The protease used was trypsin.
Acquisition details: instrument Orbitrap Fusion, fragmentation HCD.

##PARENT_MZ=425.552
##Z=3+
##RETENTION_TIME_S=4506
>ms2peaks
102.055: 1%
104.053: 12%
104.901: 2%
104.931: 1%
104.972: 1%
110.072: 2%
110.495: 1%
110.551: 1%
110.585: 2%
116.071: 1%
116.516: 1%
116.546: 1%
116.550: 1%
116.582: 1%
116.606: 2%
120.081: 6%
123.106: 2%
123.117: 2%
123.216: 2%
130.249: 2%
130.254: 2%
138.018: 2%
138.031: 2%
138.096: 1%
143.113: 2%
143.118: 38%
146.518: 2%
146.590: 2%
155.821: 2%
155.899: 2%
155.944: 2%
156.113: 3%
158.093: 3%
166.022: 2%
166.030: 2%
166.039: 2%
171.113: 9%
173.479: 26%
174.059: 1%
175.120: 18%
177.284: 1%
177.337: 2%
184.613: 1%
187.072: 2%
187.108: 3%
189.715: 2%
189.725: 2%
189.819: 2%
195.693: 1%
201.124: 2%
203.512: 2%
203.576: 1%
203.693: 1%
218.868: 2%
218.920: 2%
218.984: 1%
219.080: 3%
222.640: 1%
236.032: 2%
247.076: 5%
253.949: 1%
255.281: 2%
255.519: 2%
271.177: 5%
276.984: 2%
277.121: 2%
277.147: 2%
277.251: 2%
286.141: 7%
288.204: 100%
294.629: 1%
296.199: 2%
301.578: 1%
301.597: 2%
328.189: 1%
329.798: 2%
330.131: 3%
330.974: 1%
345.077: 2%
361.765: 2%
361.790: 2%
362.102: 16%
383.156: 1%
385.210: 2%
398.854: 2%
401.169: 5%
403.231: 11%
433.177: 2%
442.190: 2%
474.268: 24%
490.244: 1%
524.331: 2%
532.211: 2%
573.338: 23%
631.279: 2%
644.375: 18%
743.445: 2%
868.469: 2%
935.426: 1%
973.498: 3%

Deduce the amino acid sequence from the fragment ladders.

Precursor m/z = 425.552, charge = 3+, neutral mass = 1273.634 Da.

y series | from C-terminus | start H2O + H+ (19.018):
y1 175.120: +156.102 = R
y2 288.204: +113.084 = L/I
y3 403.231: +115.027 = D
y4 474.268: +71.037 = A
y5 573.338: +99.070 = V
y6 644.375: +71.037 = A
y7 743.445: +99.070 = V
y9 973.498: +230.053 = perhaps D + D
Delta mass, final y ion to intact peptide (MH+): 301.14 = residues not identified by this step

b ladder as read from the N-terminus, with a proton (1.007) as the base:
b2 171.113: +170.106 = maybe A + V, or G + L/I; order not shown
b(n) 532.211: +361.098 = residues not identified by this step
b(n) 631.279: +99.068 = V

Given the precursor mass, the b ion at 171.113 and the y ion at 973.498 break bonds that are 131.04 apart: M

Result: <170.106>M<230.053>VAVADLR, incomplete where a mass is shown. Read L as L or I.

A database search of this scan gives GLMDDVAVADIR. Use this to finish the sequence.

The gap of 170.106 is GL, calculated 170.106.
The gap of 230.053 is DD, calculated 230.054.
Whole peptide: calculated 1273.634 Da, measured 1273.634.

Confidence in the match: very high, 99%
Identified fragments:
* 288.204 = y2+
* 143.118 = a2+
* 474.268 = y4+
* 573.338 = y5+
* 644.375 = y6+
* 175.120 = y1+
* 362.102 = internal-MDD
* 104.053 = Imm-M
* 403.231 = y3+
* 171.113 = b2+
* 286.141 = internal-DVA
* 401.169 = internal-DDVA
* 271.177 = y2-NH3+
* 247.076 = internal-MD
* 330.131 = internal-DDV
* 158.093 = y1-NH3+
* 219.080 = internal-MD-CO
* 973.498 = y9+
* 743.445 = y7+
* 187.072 = internal-AD
* 532.211 = b5+
* 631.279 = b6+
* 385.210 = internal-DVAV